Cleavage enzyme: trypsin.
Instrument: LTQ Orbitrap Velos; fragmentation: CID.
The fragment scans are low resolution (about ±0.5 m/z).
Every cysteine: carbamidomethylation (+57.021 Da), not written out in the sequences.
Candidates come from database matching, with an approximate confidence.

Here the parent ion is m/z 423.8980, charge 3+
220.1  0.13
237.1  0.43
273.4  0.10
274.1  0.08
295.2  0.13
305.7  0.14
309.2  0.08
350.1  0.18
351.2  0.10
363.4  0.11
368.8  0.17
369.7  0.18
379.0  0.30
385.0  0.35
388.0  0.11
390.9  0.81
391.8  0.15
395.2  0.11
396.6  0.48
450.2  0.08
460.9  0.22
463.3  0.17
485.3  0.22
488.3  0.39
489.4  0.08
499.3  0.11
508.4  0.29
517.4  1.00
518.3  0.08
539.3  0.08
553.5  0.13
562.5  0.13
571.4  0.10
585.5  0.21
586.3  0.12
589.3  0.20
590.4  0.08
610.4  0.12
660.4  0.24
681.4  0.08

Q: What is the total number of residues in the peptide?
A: Residues: 11.

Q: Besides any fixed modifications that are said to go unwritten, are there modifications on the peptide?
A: Affirmative: oxidation on M5.

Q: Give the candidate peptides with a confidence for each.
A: {"VHIIM(ox)ATGFHK": "99%"}

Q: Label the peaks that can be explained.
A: 237.1: b2, 295.2: y5++, 305.7: b5++, 350.1: b3, 390.9: y10+++, 460.9: y8++, 463.3: b4, 488.3: y4, 489.4: y4 M+1, 517.4: y9++, 562.5: b10++, 589.3: y5, 590.4: y5 M+1, 610.4: b5, 660.4: y6, 681.4: b6